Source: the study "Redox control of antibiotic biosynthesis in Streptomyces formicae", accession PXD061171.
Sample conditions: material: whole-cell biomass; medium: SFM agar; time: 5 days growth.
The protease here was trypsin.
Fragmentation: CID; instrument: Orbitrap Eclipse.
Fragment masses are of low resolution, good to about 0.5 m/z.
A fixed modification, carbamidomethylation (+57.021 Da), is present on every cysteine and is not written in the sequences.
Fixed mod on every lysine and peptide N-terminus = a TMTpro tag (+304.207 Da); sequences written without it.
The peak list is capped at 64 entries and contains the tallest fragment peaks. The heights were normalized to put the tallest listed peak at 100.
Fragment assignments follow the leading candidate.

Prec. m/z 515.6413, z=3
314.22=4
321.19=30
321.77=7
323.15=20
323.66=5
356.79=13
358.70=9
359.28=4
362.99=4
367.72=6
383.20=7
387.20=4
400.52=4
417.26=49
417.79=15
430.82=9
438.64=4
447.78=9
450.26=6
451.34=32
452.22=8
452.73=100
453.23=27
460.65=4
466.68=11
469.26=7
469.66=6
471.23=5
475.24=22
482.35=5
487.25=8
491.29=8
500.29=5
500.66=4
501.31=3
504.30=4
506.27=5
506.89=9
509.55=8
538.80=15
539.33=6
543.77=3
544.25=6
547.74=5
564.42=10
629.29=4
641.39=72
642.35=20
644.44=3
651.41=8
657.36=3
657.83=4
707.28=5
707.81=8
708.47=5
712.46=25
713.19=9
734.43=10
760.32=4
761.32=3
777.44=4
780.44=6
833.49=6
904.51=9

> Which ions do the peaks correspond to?
mz,ion
452.73,b7++
641.39,y6
417.26,b6++
321.19,y6++
712.46,y7
642.35,y6 iso1
356.79,y7++
734.43,b5
904.51,b7
487.25,y4
469.26,y4-H2O
544.25,y5
833.49,b6
359.28,y3

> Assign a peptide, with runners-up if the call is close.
{"ASLSAVAPGQALR": "99%"}

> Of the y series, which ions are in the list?
y3, y4, y5, y6 and y7.

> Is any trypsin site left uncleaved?
There are none.

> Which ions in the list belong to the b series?
b5, b6 and b7.

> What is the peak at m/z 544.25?
For m/z 544.25, the assignment is y5: the last 5 residues (GQALR), charge 1+.